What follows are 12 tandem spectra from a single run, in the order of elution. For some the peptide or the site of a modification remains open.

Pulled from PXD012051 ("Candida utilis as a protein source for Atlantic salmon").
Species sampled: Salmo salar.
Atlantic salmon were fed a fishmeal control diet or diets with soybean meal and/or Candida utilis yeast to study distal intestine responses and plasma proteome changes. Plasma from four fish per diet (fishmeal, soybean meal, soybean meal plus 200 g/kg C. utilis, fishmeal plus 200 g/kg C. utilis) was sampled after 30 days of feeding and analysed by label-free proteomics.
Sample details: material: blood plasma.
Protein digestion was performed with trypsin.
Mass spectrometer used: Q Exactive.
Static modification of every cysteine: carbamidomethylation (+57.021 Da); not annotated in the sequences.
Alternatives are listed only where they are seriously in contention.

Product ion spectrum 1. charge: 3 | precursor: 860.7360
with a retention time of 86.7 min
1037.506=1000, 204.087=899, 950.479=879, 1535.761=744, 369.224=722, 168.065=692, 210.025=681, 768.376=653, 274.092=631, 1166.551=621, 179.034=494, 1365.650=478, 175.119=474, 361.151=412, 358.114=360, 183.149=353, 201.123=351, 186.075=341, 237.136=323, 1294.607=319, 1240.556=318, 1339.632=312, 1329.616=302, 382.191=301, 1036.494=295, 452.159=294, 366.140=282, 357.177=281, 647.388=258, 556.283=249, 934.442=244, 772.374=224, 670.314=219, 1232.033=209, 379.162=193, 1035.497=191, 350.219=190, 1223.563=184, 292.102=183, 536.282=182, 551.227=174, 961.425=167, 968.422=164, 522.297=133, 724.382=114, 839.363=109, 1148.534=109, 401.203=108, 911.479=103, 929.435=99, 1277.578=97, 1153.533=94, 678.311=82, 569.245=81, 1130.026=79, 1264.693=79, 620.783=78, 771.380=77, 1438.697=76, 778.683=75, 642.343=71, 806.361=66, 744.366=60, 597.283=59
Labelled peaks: 175.119 y1, 839.363 y6, 968.422 y7, 1153.533 y9, 620.783 y10²⁺, 670.314 y11²⁺, 1438.697 y12, 1535.761 y13, 768.376 y13²⁺, 1240.556 b11, 1339.632 b12, 1037.506 y18-H2O²⁺, 569.245 b5-H2O, 361.151 int CTV
Interpretation: EPCTVSCPIPVVSGKECEDIFR selected as M+1 (very likely, 90%)
Explained intensity: 25%
Stretches of unproven order: E1-I9, G14-K15, C17-F21

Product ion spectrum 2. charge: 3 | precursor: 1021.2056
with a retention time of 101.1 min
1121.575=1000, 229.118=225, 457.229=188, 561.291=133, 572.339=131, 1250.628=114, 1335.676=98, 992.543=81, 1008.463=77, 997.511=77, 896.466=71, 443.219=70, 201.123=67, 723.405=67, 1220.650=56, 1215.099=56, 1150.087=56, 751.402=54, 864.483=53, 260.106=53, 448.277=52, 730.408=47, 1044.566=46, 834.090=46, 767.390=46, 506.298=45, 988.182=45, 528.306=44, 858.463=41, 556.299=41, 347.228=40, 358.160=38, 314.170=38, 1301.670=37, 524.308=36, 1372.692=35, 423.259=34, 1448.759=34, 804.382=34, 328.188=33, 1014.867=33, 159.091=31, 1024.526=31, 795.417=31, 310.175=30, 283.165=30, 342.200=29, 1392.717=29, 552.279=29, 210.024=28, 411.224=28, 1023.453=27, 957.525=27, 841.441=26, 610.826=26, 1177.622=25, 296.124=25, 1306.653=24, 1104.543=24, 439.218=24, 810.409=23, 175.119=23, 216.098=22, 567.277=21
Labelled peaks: nothing assigned
Interpretation: none found

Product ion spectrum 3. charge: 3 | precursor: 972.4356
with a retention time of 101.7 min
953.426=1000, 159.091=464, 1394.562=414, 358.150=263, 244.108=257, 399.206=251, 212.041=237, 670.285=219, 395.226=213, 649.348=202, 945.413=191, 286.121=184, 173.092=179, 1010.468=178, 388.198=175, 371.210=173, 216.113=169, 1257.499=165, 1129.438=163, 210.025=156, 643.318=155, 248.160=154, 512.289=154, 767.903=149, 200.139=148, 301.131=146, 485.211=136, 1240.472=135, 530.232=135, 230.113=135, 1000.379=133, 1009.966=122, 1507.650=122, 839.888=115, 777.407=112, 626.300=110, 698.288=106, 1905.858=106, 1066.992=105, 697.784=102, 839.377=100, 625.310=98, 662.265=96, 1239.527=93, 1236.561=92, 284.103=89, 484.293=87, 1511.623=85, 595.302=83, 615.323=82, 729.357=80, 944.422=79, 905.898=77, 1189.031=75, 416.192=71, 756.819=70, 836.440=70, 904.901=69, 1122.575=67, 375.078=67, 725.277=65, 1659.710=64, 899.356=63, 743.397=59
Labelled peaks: 662.265 b11²⁺, 1394.562 b12, 697.784 b12²⁺, 530.232 b9-NH3²⁺, 698.288 b12²⁺ iso1
Interpretation: RSCREGICGSCAMNIN(+0.98)GGNTLACLNK selected as M+1 (long shot, 20%); else RSCREGICGSCAMNINGGNTLACLN(+0.98)K selected as M+1 (long shot, 5%)

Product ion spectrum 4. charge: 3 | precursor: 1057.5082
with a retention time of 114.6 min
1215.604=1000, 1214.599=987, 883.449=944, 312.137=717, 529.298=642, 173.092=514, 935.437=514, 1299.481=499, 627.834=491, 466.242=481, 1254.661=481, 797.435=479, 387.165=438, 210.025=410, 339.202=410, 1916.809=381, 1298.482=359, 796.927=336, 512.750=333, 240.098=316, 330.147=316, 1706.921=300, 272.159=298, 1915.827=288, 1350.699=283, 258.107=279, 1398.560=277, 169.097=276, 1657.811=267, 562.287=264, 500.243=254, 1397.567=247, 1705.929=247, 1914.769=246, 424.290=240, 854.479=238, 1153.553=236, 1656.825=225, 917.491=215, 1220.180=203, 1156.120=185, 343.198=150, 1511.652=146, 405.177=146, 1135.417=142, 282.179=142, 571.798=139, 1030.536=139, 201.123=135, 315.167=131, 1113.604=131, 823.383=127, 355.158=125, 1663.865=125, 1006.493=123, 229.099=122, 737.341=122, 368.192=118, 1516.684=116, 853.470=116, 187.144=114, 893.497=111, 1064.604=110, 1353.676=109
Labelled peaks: 737.341 y6, 935.437 y8, 1006.493 y9, 1153.553 y10, 1353.676 y12, 173.092 b2, 272.159 b3, 343.198 b4
Interpretation: TAVAAAGLTQMLESDGHYTVFAPTNEAFEK selected as M+1 (very likely, 85%)
Explained intensity: 11%
Stretches of unproven order: T1-A2, A5-Y18, T19-V20, P23-T24, N25-K30

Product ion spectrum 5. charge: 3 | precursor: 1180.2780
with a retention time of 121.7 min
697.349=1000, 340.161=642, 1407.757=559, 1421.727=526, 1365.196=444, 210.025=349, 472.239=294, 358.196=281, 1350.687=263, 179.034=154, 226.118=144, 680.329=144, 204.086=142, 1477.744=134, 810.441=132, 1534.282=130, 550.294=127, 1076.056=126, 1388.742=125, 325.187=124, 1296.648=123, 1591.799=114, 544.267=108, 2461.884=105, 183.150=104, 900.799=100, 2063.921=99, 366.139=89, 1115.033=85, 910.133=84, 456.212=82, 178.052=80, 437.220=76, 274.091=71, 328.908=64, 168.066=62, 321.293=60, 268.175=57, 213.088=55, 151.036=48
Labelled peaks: 358.196 y3, 472.239 y4, 697.349 y6, 810.441 y7, 1388.742 y13, 1076.056 b18²⁺, 1296.648 b23²⁺, 1365.196 b24²⁺, 1421.727 b25²⁺, 1534.282 b27²⁺, 680.329 y6-NH3, 325.187 b3-H2O, 1591.799 b13-H2O, 226.118 int PQ, 340.161 int PQN, 550.294 int PQNPL
Interpretation: KVN(+0.98)IQCPIECLRPELLADALAEGHIPQNPLE (long shot, 25%); else KVNIQ(+0.98)CPIECLRPELLADALAEGHIPQNPLE (long shot, 20%)

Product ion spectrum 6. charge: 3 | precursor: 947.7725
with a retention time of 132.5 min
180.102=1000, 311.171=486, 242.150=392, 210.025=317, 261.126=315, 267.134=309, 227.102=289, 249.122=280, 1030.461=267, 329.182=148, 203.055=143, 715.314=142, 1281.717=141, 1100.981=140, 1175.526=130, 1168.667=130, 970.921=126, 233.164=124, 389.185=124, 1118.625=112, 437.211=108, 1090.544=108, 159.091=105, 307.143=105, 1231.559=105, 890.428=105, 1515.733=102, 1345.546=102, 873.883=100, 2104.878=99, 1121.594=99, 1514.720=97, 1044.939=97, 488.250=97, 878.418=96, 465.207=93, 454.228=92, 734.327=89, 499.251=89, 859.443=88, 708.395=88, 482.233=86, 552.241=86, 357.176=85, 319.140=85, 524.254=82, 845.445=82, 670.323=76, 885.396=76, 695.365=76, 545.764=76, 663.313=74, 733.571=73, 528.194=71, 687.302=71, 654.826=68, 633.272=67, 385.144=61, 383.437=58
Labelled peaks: 267.134 y2, 261.126 b2, 389.185 b4, 552.241 b5, 715.314 b6, 1100.981 b19²⁺, 249.122 y2-H2O, 488.250 b5-CH4SO, 524.254 a5
Interpretation: LM(+15.99)AGYYIFDDNNHHSTFTGFLLFT selected as M+1 (very likely, 85%)
Explained intensity: 18%
Stretches of unproven order: L1-M2, A3-G4, I7-G19, F20-L22, F23-T24

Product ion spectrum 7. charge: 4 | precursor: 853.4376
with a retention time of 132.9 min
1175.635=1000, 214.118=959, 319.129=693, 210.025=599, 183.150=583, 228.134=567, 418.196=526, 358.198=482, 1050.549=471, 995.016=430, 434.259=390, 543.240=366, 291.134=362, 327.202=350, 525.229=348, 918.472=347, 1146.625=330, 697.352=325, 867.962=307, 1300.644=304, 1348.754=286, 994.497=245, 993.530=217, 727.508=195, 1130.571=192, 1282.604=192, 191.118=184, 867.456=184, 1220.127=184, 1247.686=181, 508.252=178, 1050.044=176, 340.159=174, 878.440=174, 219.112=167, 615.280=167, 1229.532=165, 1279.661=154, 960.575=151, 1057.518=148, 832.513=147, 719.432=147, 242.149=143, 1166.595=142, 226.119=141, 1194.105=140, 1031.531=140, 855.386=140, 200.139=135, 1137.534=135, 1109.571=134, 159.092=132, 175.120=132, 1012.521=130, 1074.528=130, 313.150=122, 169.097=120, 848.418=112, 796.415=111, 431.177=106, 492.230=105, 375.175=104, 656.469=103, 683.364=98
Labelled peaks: 358.198 y3, 697.352 y6, 214.118 b2, 327.202 b3, 615.280 b5, 918.472 b15²⁺, 1300.644 b23²⁺, 1050.549 b28³⁺, 1220.127 y22-NH3²⁺, 1130.571 b20-NH3²⁺, 340.159 int PQN
Interpretation: VNIQCPIECLRPELLADALAEGHIPQNPLE selected as M+1 (very likely, 90%)
Explained intensity: 24%
Stretches of unproven order: V1-N2, Q4-C5, P6-L15, A16-H23, P25-N27, L29-E30

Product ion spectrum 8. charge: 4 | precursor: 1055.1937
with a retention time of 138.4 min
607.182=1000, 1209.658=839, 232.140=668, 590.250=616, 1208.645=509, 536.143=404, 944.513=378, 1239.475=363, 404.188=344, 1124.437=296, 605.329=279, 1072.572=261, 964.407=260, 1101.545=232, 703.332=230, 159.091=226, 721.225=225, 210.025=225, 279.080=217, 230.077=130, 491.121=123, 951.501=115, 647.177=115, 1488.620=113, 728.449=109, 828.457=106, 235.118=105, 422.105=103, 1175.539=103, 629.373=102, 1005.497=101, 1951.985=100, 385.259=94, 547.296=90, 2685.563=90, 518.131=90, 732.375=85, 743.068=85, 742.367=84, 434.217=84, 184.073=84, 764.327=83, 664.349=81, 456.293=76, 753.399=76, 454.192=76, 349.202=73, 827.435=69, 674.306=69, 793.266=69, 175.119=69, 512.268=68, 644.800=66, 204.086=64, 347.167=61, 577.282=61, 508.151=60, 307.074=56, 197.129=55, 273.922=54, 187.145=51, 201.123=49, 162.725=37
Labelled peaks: 175.119 y1, 232.140 y2, 347.167 y3, 404.188 y4, 590.250 y6, 703.332 y7, 964.407 y9, 1124.437 y10, 1239.475 y11, 536.143 b4-NH3, 607.182 b5-NH3, 721.225 b7-NH3, 230.077 int DN, 159.091 immonium W
Interpretation: CYDNAGGASYVVGQTWEKPYQGWMMVDCTCLGEGN(+0.98)GR (very likely, 90%)
Mass error: -0.6 ppm
Explained intensity: 44%
Stretches of unproven order: C1-V26, T29-C30, G32-E33

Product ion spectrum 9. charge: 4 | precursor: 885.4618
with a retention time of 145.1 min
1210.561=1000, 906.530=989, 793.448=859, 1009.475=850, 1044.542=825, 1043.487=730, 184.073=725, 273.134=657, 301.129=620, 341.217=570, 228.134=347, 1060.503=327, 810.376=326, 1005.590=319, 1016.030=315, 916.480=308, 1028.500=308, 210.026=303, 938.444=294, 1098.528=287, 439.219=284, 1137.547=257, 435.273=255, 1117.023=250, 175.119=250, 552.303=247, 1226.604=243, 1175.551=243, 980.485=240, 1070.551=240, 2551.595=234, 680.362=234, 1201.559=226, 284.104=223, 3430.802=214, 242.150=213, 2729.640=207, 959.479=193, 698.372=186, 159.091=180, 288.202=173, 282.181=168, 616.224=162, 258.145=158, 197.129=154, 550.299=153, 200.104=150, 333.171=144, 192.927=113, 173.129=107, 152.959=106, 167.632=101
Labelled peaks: 439.219 y3, 552.303 y4, 680.362 y5, 793.448 y6, 906.530 y7, 1005.590 y8, 301.129 b2, 258.145 y2-H2O, 284.104 b2-NH3, 616.224 b5-NH3, 1201.559 b22-NH3²⁺, 273.134 a2, 698.372 int PHVNHL, 159.091 immonium W
Interpretation: NWMNSLGVNPHVNHLYGDLADALVILQLYEK selected as M+2 (toss-up, 55%); else NWMN(+0.98)SLGVNPHVNHLYGDLADALVILQLYEK selected as M+1 (long shot, 15%); else NWMNSLGVNPHVN(+0.98)HLYGDLADALVILQLYEK selected as M+1 (long shot, 10%); else NWMNSLGVN(+0.98)PHVNHLYGDLADALVILQLYEK selected as M+1 (long shot, 10%)

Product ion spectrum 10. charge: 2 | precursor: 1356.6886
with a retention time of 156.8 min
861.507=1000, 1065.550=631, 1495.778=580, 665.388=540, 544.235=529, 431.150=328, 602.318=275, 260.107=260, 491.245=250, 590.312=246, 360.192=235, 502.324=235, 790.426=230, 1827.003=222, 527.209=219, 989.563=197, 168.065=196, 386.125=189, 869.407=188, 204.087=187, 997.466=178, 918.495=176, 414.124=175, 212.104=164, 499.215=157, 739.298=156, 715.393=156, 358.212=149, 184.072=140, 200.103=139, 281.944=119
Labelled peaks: 502.324 y4, 665.388 y5, 861.507 y7, 989.563 y8, 1495.778 y12, 431.150 b4, 544.235 b5, 414.124 b4-NH3, 527.209 b5-NH3, 869.407 b8-NH3, 360.192 int PVY, 602.318 int PVYLE
Interpretation: SDNNIQTIFAITEEFQPVYLELK (very likely, 90%)
Mass error: -2.5 ppm
Explained intensity: 53%
Stretches of unproven order: S1-N4, Q6-I11, T12-F15, P17-V18, L20-K23

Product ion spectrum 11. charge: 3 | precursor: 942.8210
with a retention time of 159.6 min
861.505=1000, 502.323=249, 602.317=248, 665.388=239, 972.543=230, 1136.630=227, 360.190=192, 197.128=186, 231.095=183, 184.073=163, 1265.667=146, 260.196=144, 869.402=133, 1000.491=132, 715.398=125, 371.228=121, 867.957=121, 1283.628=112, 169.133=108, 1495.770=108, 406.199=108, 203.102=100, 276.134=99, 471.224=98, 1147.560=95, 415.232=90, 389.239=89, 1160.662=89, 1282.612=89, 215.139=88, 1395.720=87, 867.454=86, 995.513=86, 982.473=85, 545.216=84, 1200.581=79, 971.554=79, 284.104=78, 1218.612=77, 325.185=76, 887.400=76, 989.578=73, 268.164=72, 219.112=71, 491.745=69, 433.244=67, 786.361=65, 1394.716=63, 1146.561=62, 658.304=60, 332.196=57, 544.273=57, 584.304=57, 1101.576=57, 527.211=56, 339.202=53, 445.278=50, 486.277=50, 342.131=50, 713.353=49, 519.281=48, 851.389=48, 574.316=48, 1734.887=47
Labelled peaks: 260.196 y2, 389.239 y3, 502.323 y4, 665.388 y5, 861.505 y7, 1136.630 y9, 1265.667 y10, 1394.716 y11, 1495.770 y12, 545.216 b5, 658.304 b6, 786.361 b7, 887.400 b8, 1000.491 b9, 1147.560 b10, 371.228 y3-H2O, 971.554 y8-H2O, 972.543 y8-NH3, 486.277 y8-H2O²⁺, 527.211 b5-H2O, 869.402 b8-H2O, 982.473 b9-H2O, 1200.581 b11-H2O, 169.133 int PV-CO, 197.128 int PV, 203.102 int TE-CO, 215.139 int TI, 219.112 int FA, 231.095 int TE, 276.134 int FQ, 325.185 int QPV, 332.196 int IFA, 360.190 int PVY, 406.199 int YLE, 433.244 int TIFA, 445.278 int IFAI, 519.281 int YLEL, 602.317 int PVYLE, 715.398 int PVYLEL, 1395.720 y11 iso1
Interpretation: LSDNN(+0.98)IQTIFAITEEFQPVYLELK (toss-up, 50%); else LSDN(+0.98)NIQTIFAITEEFQPVYLELK (toss-up, 50%)

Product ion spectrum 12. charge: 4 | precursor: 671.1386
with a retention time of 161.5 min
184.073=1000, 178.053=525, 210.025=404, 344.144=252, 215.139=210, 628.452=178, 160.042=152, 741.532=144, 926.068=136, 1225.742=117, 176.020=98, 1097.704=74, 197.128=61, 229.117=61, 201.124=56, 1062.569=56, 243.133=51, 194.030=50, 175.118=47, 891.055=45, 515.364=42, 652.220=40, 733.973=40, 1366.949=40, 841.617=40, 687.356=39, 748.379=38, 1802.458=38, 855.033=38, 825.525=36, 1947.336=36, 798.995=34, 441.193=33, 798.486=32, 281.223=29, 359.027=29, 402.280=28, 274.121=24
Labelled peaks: 175.118 y1, 402.280 y3, 515.364 y4, 628.452 y5, 741.532 y6, 1097.704 y9, 1225.742 y10, 733.973 y12²⁺, 798.486 y13²⁺, 855.033 y14²⁺, 926.068 y16²⁺, 243.133 b2, 215.139 a2, 274.121 int MAA, 344.144 int LDD, 798.995 y13²⁺ iso1
Interpretation: EILDDLMAAIEKIQEQVIIIVKR selected as M+1 (near certain, 99%)
Explained intensity: 33%
Stretches of unproven order: E1-I2, L3-M7, K12-I13, E15-V17, V21-K22